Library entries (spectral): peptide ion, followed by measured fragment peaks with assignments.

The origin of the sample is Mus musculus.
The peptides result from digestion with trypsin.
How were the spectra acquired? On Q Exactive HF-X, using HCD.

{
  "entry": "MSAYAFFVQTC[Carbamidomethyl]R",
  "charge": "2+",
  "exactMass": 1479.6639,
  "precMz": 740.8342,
  "ions": [[102.0555,19],[120.0812,35,"imm. F"],[136.0760,46,"imm. Y"],[171.1131,44],[175.1194,42,"y1"],[193.0973,28],[207.1133,14],[221.0925,22],[272.1068,20,"b3-H2O"],[274.1877,19],[286.1401,35],[290.1157,22,"b3"],[300.1559,66],[350.1354,15],[387.2718,45],[388.2200,29],[435.2245,13],[475.2531,17],[500.3566,20],[571.3936,19],[597.8318,15],[663.3246,15,"y5"],[685.4359,47],[723.3669,15],[810.3921,24,"y6"],[813.4946,59],[824.4136,21],[825.4200,26],[957.4631,34,"y7"],[960.5634,36],[967.4852,17],[968.4868,24],[1017.5856,100],[1024.5278,13],[1025.5344,27],[1028.4989,24,"y8"],[1080.5687,13],[1081.5703,25],[1180.6508,34],[1194.6581,13]]
}
Confidence: 90%